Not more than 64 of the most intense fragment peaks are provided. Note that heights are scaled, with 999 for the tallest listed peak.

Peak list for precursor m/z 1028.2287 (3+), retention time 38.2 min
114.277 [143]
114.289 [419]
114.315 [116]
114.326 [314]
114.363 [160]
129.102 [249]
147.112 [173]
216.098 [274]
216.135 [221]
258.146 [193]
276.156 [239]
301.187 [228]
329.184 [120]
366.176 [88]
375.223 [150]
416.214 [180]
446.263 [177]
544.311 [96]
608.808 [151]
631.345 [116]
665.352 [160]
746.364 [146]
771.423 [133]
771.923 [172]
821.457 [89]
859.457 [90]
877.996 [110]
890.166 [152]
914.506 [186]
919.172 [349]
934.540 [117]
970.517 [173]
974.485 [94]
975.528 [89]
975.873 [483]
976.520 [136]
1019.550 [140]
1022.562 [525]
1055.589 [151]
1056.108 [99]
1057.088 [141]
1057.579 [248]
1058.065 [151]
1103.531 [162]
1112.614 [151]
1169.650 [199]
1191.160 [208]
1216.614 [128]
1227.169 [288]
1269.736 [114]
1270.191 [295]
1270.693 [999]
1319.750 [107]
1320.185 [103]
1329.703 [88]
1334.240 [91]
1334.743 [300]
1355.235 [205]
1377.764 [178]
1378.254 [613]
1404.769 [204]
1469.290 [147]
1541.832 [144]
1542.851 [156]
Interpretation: SAGLSKSDIDEIILVGGSTRIPAVQEAVEK (high, 99%)
Modifications: none
Formula: C133H228N36O47
Mass error: +2.8 ppm
Cleavages seen: 17 of 29
From protein: Chaperone protein DnaK (dnaK, F0RAD4)
Residues: 320-349
Species: Cellulophaga lytica
Precursor neutral mass: 3081.664 Da
Order not fixed by the main ion series: S1-G3, L14-V15, G16-I21, P22-E26
What each peak is:
129.102  y1-H2O
147.112  y1
216.098  b3
258.146  y2-H2O
276.156  y2
301.187  a4
329.184  b4
375.223  y3
416.214  b5
446.263  y4
544.311  b6
608.808  b12++
631.345  b7
665.352  b13++
746.364  b8
771.423  b15++
771.923  b15++ isotope
859.457  b9
970.517  y9
974.485  b10
1022.562  precursor-NH3+++
1057.088  b21++
1103.531  b11
1112.614  y21++
1216.614  b12
1270.191  y24++
1329.703  b13
1334.240  y25++
1377.764  y26++
1541.832  b15

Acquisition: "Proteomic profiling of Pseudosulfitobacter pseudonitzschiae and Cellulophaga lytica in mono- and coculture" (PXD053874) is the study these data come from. The study's record names Cellulophaga lytica and Pseudosulfitobacter pseudonitzschiae. Sample conditions: material: cells from agar colonies; medium: RMAR agar (1.2% agar). The sample was digested using trypsin. Fragmentation by HCD; spectra measured on Orbitrap Exploris 480.